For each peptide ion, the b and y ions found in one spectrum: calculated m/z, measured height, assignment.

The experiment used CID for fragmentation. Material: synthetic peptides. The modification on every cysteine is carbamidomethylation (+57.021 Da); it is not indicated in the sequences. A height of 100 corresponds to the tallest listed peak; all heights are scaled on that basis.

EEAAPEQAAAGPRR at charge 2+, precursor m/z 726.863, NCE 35
259.09/1.30 [b(2)]
330.13/3.18 [b(3)]
331.22/0.54 [y(2)]
349.71/0.49 [y(7)²⁺]
401.17/1.62 [b(4)]
413.74/15.99 [y(8)²⁺]
428.27/1.16 [y(3)]
478.26/0.86 [y(9)²⁺]
485.29/2.95 [y(4)]
498.22/0.67 [b(5)]
526.78/31.20 [y(10)²⁺]
556.33/3.49 [y(5)]
562.30/8.19 [y(11)²⁺]
597.82/100.00 [y(12)²⁺]
627.26/4.32 [b(6)]
627.37/4.32 [y(6)]
662.34/60.06 [y(13)²⁺]
698.41/4.63 [y(7)]
755.32/0.41 [b(7)]
826.36/9.61 [b(8)]
826.46/9.61 [y(8)]
897.39/2.23 [b(9)]
955.51/0.66 [y(9)]
968.43/1.10 [b(10)]
1025.45/0.32 [b(11)]
1052.56/7.58 [y(10)]
1122.51/0.20 [b(12)]
1123.60/0.49 [y(11)]
1194.63/0.42 [y(12)]
1278.61/8.89 [b(13)]

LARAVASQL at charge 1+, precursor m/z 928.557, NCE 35
341.23/5.62 [b(3)]
347.19/0.33 [y(3)]
412.27/4.24 [b(4)]
418.23/0.33 [y(4)]
511.34/3.50 [b(5)]
517.30/0.65 [y(5)]
582.37/1.58 [b(6)]
588.34/0.91 [y(6)]
669.40/2.77 [b(7)]
744.44/8.89 [y(7)]
797.46/23.33 [b(8)]
815.47/100.00 [y(8)]

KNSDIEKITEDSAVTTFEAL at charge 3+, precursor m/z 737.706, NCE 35
223.11/0.16 [b(4)²⁺]
243.15/0.69 [b(2)]
330.18/0.56 [b(3)]
332.18/2.51 [y(3)]
344.17/0.46 [b(6)²⁺]
408.22/1.37 [b(7)²⁺]
445.20/0.45 [b(4)]
464.76/1.96 [b(8)²⁺]
479.25/7.89 [y(4)]
515.28/2.39 [b(9)²⁺]
558.29/3.76 [b(5)]
579.80/5.46 [b(10)²⁺]
580.30/8.19 [y(5)]
637.32/7.72 [b(11)²⁺]
680.83/9.14 [b(12)²⁺]
681.35/44.02 [y(6)]
716.35/11.60 [b(13)²⁺]
765.89/100.00 [b(14)²⁺]
780.41/4.31 [y(7)]
815.43/2.30 [b(7)]
816.41/25.88 [b(15)²⁺]
827.41/1.52 [y(15)²⁺]
866.93/14.29 [b(16)²⁺]
928.51/3.15 [b(8)]
938.48/1.89 [y(9)]
940.47/26.25 [b(17)²⁺]
941.47/15.09 [y(17)²⁺]
984.99/7.94 [y(18)²⁺]
1004.99/98.78 [b(18)²⁺]
1029.56/1.51 [b(9)]
1040.51/73.15 [b(19)²⁺]
1053.51/1.19 [y(10)]
1158.60/1.80 [b(10)]
1182.55/1.33 [y(11)]
1273.63/0.30 [b(11)]
1283.60/0.28 [y(12)]

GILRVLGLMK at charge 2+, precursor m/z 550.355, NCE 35
171.11/1.97 [b(2)]
270.19/0.54 [b(5)²⁺]
278.15/20.42 [y(2)]
281.18/0.13 [y(5)²⁺]
284.20/1.33 [b(3)]
326.73/0.30 [b(6)²⁺]
355.24/1.73 [b(7)²⁺]
391.24/4.29 [y(3)]
408.76/1.35 [y(7)²⁺]
411.78/3.59 [b(8)²⁺]
440.30/6.19 [b(4)]
448.26/23.80 [y(4)]
465.30/11.08 [y(8)²⁺]
477.30/1.87 [b(9)²⁺]
521.84/30.37 [y(9)²⁺]
539.37/6.05 [b(5)]
561.34/4.50 [y(5)]
652.45/29.42 [b(6)]
660.41/7.01 [y(6)]
709.47/16.91 [b(7)]
816.51/3.52 [y(7)]
822.56/100.00 [b(8)]
929.60/7.06 [y(8)]
953.60/86.13 [b(9)]
1042.68/0.19 [y(9)]

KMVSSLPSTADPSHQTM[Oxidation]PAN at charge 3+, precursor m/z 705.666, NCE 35
204.10/0.06 [y(2)]
301.15/9.61 [y(3)]
359.21/0.19 [b(3)]
372.21/0.04 [b(7)²⁺]
407.68/0.16 [y(7)²⁺]
446.24/0.15 [b(4)]
448.19/0.81 [y(4)]
451.20/0.11 [y(8)²⁺]
466.25/0.16 [b(9)²⁺]
499.72/0.75 [y(9)²⁺]
501.77/0.26 [b(10)²⁺]
533.28/0.18 [b(5)]
549.23/0.37 [y(5)]
557.24/0.33 [y(10)²⁺]
559.28/1.77 [b(11)²⁺]
592.75/0.25 [y(11)²⁺]
643.28/0.86 [y(12)²⁺]
646.36/1.50 [b(6)]
651.32/1.04 [b(13)²⁺]
677.29/0.45 [y(6)]
686.79/1.09 [y(13)²⁺]
719.85/0.29 [b(14)²⁺]
735.32/0.75 [y(14)²⁺]
743.41/0.12 [b(7)]
783.88/0.63 [b(15)²⁺]
791.86/0.27 [y(15)²⁺]
814.35/2.66 [y(7)]
834.41/4.16 [b(16)²⁺]
835.38/1.55 [y(16)²⁺]
878.89/0.24 [y(17)²⁺]
901.38/0.33 [y(8)]
907.92/100.00 [b(17)²⁺]
928.43/1.53 [y(18)²⁺]
931.49/0.30 [b(9)]
956.45/0.14 [b(18)²⁺]
991.97/15.00 [b(19)²⁺]
993.95/3.00 [y(19)²⁺]
998.44/0.71 [y(9)]
1002.53/0.58 [b(10)]
1113.46/0.14 [y(10)]
1117.56/0.95 [b(11)]
1184.50/0.08 [y(11)]
1214.61/0.03 [b(12)]
1301.64/0.04 [b(13)]
1469.63/0.02 [y(14)]

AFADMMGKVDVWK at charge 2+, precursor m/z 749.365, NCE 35
219.11/7.84 [b(2)]
290.15/5.47 [b(3)]
333.19/31.88 [y(2)]
405.18/17.92 [b(4)]
416.24/0.99 [y(7)²⁺]
426.69/2.67 [b(8)²⁺]
432.26/45.12 [y(3)]
476.22/3.38 [b(9)²⁺]
481.76/7.50 [y(8)²⁺]
536.22/18.21 [b(5)]
547.28/47.27 [y(9)²⁺]
547.29/47.27 [y(4)]
583.27/4.65 [b(11)²⁺]
604.79/29.03 [y(10)²⁺]
640.31/100.00 [y(11)²⁺]
646.36/40.72 [y(5)]
667.26/20.58 [b(6)]
676.31/8.79 [b(12)²⁺]
724.28/10.11 [b(7)]
774.45/13.18 [y(6)]
831.47/97.36 [y(7)]
852.37/7.46 [b(8)]
951.44/23.06 [b(9)]
962.51/65.48 [y(8)]
1066.47/60.64 [b(10)]
1093.55/30.93 [y(9)]
1165.54/54.83 [b(11)]
1208.58/18.23 [y(10)]
1279.62/16.33 [y(11)]
1351.62/25.71 [b(12)]

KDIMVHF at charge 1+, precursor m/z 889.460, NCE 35
303.15/10.33 [y(2)]
357.21/2.78 [b(3)]
402.21/5.95 [y(3)]
488.25/3.42 [b(4)]
533.25/4.88 [y(4)]
587.32/57.62 [b(5)]
646.34/32.84 [y(5)]
724.38/100.00 [b(6)]
761.37/13.90 [y(6)]

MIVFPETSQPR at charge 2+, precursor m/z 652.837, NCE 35
245.13/14.64 [b(2)]
272.17/5.41 [y(2)]
344.20/23.71 [b(3)]
359.18/0.14 [y(6)²⁺]
400.23/3.46 [y(3)]
407.71/15.97 [y(7)²⁺]
481.24/17.64 [y(8)²⁺]
487.26/3.45 [y(4)]
491.27/25.39 [b(4)]
530.77/10.65 [y(9)²⁺]
587.32/1.30 [y(10)²⁺]
588.31/5.11 [y(5)]
588.32/5.11 [b(5)]
717.35/4.42 [y(6)]
717.36/4.42 [b(6)]
814.41/100.00 [y(7)]
818.41/2.18 [b(7)]
905.44/2.95 [b(8)]
961.47/43.14 [y(8)]
1033.50/8.28 [b(9)]
1060.54/28.71 [y(9)]
1130.56/0.20 [b(10)]
1173.63/0.52 [y(10)]

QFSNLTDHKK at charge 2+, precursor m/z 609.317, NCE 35
276.13/44.36 [b(2)]
363.17/1.47 [b(3)]
371.22/5.24 [y(6)²⁺]
412.27/1.62 [y(3)]
428.24/3.16 [y(7)²⁺]
471.75/6.13 [y(8)²⁺]
472.22/3.84 [b(8)²⁺]
477.21/5.45 [b(4)]
527.29/3.97 [y(4)]
536.26/25.90 [b(9)²⁺]
590.29/7.82 [b(5)]
628.34/9.60 [y(5)]
691.34/2.18 [b(6)]
741.43/3.12 [y(6)]
806.37/2.08 [b(7)]
855.47/4.13 [y(7)]
942.50/100.00 [y(8)]
943.43/37.16 [b(8)]
1071.52/28.05 [b(9)]
1089.57/13.46 [y(9)]